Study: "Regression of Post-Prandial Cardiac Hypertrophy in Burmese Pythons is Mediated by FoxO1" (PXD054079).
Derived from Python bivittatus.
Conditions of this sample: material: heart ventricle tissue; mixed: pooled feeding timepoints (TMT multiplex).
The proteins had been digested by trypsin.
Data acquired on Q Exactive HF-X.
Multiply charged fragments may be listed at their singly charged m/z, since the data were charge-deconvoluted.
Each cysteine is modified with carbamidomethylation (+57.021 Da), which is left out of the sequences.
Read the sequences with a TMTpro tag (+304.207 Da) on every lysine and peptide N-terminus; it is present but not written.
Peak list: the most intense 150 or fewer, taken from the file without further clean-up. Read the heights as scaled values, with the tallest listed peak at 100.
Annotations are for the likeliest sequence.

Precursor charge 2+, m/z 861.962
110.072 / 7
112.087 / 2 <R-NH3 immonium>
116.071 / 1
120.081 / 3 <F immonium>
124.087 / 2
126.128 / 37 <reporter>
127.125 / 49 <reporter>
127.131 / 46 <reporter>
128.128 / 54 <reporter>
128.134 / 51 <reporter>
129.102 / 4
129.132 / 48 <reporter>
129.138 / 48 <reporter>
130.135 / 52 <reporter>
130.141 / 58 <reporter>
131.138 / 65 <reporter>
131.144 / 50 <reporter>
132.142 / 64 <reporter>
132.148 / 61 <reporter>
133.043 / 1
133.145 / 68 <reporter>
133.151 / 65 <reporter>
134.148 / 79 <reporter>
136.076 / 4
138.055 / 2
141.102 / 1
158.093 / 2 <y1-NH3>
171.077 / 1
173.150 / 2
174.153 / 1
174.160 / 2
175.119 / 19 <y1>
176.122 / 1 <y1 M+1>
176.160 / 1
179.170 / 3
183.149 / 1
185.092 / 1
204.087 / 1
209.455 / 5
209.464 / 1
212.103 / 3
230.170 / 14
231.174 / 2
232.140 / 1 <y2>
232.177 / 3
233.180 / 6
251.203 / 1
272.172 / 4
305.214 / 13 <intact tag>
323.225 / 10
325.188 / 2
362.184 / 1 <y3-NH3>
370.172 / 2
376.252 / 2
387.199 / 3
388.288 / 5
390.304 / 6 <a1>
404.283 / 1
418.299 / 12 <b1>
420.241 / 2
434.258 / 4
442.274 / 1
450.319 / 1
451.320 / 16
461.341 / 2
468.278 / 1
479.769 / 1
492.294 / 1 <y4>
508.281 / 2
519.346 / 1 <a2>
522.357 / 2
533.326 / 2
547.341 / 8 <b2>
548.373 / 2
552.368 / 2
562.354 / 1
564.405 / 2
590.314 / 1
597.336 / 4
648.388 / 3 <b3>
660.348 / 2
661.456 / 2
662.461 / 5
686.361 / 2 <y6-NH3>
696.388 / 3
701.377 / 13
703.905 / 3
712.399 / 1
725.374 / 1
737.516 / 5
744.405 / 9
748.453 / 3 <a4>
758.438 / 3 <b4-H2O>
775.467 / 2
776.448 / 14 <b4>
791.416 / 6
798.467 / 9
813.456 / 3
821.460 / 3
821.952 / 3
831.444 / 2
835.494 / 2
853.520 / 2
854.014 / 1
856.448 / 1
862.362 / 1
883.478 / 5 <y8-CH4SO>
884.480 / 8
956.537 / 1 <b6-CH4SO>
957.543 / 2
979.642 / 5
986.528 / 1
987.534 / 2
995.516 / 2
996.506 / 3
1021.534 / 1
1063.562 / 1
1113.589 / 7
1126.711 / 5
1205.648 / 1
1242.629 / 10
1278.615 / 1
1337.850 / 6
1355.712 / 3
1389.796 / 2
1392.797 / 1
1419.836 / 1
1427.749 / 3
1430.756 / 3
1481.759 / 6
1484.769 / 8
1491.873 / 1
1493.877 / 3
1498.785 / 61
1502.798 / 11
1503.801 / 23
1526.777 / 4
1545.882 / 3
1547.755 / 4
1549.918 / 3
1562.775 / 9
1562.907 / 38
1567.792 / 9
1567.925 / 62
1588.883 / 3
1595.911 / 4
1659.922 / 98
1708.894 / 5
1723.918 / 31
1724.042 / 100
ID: LETQPM[Oxidation]PNLFGR
P(correct): 90%
Other contenders: none close
Modifications: oxidation on M6
Theoretical neutral mass: 1721.9095 Da
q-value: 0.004
Taxon: Python bivittatus